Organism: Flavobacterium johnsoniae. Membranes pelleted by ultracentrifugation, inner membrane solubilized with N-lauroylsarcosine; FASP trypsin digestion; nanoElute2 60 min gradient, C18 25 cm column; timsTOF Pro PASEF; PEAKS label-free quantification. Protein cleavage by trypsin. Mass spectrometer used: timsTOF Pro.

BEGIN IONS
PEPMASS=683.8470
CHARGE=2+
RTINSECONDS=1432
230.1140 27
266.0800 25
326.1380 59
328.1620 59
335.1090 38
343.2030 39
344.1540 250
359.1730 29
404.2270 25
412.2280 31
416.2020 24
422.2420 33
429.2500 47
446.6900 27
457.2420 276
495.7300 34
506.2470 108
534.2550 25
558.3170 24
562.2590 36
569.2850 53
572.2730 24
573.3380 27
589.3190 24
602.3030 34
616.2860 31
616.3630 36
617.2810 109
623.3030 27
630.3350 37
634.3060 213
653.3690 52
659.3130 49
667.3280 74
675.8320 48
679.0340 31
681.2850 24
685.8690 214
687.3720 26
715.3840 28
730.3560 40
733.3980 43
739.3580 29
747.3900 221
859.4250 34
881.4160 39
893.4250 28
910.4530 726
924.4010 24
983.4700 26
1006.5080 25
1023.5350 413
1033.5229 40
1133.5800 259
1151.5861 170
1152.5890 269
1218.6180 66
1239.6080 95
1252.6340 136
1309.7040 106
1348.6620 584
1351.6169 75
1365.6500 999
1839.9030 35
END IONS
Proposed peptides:
- NTQIYLQEETK (prob. 99%)
Formula: C59H95N15O22
Calculated mass: 1365.6776 Da
Share of listed intensity explained: 46%
Bond coverage: 7 of 10
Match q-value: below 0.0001
Observed mass: 1365.679 Da
Order not fixed by the main ion series: E8-K11
Fragment ions: 230.1140 (int TQ), 344.1540 (b3), 457.2420 (b4), 506.2470 (y4), 534.2550 (int YLQE), 602.3030 (b5-H2O), 617.2810 (y5-NH3), 634.3060 (y5), 715.3840 (b6-H2O), 730.3560 (y6-NH3), 733.3980 (b6), 747.3900 (y6), 893.4250 (y7-NH3), 910.4530 (y7), 1006.5080 (y8-NH3), 1023.5350 (y8), 1133.5800 (y9-H2O), 1151.5861 (y9), 1252.6340 (y10)